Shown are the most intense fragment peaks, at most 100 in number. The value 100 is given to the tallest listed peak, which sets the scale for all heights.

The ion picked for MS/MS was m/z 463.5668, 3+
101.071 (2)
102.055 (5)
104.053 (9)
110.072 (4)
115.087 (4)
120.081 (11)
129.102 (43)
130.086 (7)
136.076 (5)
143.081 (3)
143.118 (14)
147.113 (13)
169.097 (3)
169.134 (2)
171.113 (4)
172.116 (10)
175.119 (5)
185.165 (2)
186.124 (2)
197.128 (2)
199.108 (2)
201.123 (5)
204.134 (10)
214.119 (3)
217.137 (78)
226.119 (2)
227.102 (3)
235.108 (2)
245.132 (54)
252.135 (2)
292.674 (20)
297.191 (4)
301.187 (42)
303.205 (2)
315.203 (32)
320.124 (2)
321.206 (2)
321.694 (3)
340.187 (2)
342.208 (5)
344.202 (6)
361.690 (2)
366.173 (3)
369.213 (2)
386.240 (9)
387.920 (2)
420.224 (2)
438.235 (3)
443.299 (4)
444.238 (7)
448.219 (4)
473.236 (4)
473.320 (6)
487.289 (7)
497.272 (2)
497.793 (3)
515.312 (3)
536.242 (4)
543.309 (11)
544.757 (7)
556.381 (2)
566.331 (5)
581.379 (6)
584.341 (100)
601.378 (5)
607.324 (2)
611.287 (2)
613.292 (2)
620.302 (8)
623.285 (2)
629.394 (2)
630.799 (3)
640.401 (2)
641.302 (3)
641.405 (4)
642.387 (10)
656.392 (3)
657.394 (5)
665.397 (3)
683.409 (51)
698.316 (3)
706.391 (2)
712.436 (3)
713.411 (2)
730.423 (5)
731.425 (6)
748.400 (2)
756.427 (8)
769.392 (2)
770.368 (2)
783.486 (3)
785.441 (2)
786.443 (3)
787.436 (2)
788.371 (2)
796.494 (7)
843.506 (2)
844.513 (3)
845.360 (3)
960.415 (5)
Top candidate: KDFSYKFGDPGK
ID confidence: very high
Next best: none
Elemental formula: C65H93N15O19; Calculated mass: 1387.6772 Da; Mass error: +1.0 ppm; Cleavages seen: 7 of 11; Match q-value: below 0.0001; Protein: Peptidase M16 domain protein (Amuc_0576, B2UPD6)
Fragment annotation:
120.081 → F immonium
129.102 → y1-H2O
130.086 → y1-NH3
136.076 → Y immonium
147.113 → y1
186.124 → y2-H2O
204.134 → y2
226.119 → b2-H2O
227.102 → b2-NH3
301.187 → y3
473.236 → y5
536.242 → b9-NH3^2
544.757 → b9^2
620.302 → y6
623.285 → b5-H2O
630.799 → y11^2
748.400 → y7
769.392 → b6
Apparently also in the isolation window: RACIVLEQGLKR (3+, m/z 462.61): y1 175.119, b4 444.238, y4 473.320, b5 543.309, y5 601.378, b6 656.392, y6 730.423, y7 843.506

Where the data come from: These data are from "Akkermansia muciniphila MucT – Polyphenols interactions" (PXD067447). organism=Akkermansia muciniphila ATCC BAA-835. Sample conditions: strain: MucT (ATCC BAA-835); material: cells; medium: basal medium; treatment: vehicle control; time: 21 h. For digestion, trypsin was used. Instrument: Orbitrap Exploris 480, HCD.